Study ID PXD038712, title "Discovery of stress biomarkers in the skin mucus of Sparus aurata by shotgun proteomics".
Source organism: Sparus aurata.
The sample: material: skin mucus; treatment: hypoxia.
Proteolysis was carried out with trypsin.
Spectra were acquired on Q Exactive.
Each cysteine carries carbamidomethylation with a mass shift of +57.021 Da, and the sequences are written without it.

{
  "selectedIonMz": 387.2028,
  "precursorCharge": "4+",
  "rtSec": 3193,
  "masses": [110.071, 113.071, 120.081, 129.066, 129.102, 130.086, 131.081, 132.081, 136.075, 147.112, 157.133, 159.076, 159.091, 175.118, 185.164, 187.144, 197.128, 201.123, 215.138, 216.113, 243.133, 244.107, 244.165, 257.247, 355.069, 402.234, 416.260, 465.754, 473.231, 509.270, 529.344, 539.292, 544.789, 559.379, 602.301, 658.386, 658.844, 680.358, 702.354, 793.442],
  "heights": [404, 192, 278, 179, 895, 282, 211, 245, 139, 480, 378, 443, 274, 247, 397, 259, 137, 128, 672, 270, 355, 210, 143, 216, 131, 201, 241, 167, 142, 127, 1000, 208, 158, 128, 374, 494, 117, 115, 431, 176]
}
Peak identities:
ion	m/z
imm(H)	110.071
imm(F)	120.081
y1-H2O	129.102
y1-NH3	130.086
a2	131.081
y1	147.112
b2	159.076
y7^2	465.754
y8^2	509.270
y9^2	544.789
y10^2	602.301
y11^2	658.844
y5	680.358
y6	793.442
Best hit: TGALDASHLEEFKK [0.99]
PTMs: none; Precursor error: -0.9 ppm; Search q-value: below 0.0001; Source protein: Uncharacterized LOC115581582 (LOC115581582, A0A671THP2); Protein's organism: Sparus aurata; Neutral mass: 1544.782 Da; Residues the ladder does not order: T1-G2, E10-K13